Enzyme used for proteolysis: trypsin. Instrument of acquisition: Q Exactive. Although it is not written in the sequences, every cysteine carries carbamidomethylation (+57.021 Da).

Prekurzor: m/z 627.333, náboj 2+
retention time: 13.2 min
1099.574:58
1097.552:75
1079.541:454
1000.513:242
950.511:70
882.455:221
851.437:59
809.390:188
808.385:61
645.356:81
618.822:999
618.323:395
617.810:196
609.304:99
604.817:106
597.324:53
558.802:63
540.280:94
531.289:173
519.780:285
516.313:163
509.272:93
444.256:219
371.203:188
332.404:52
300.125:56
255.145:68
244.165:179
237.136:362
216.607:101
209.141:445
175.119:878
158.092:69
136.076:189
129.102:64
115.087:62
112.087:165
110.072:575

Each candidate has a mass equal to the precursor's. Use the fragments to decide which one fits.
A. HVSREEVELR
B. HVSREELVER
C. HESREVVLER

Option: B; peptide: HVSREELVER.

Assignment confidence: 0.99
Peak identities:
175.12: y1+
516.31: y4+
645.36: y5+
509.27: y8++
558.80: y9++
237.14: b2+
609.30: b5+
851.44: b7+
950.51: b8+
1079.54: b9+
540.28: b9++
158.09: y1-NH3+
1000.51: y8-NH3+
1099.57: y9-NH3+
209.14: a2+
618.32: prec-H2O++
618.82: prec-NH3++
110.07: imm(H)
112.09: imm(R-NH3)